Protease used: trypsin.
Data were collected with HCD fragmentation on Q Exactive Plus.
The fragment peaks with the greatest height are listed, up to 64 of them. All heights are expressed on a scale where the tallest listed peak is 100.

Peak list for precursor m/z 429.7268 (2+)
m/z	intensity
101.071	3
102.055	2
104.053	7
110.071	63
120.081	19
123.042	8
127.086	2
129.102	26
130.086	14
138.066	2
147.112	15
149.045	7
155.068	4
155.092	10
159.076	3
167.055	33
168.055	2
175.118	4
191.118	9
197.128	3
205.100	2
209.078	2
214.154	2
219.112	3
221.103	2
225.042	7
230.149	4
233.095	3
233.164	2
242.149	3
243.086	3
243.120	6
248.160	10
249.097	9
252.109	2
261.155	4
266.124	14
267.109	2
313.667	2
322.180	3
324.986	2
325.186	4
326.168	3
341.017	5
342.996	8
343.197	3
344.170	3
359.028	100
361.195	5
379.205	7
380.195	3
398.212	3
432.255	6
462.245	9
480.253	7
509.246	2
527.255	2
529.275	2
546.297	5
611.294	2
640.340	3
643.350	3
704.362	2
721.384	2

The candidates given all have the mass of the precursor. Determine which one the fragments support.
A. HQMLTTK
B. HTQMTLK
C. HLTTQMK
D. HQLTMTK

D fits best.

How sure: 99%
Matched peaks: 110.071 (Imm-H) | 129.102 (y1-H2O) | 147.112 (y1) | 266.124 (b2) | 130.086 (y1-NH3) | 248.160 (y2) | 462.245 (b4-H2O) | 249.097 (b2-NH3) | 104.053 (Imm-M) | 480.253 (b4) | 379.205 (b3) | 361.195 (y6^2) | 230.149 (y2-H2O) | 325.186 (internal-QLT-H2O) | 101.071 (Imm-Q) | 343.197 (internal-QLT) | 704.362 (y6-NH3) | 721.384 (y6) | 611.294 (b5)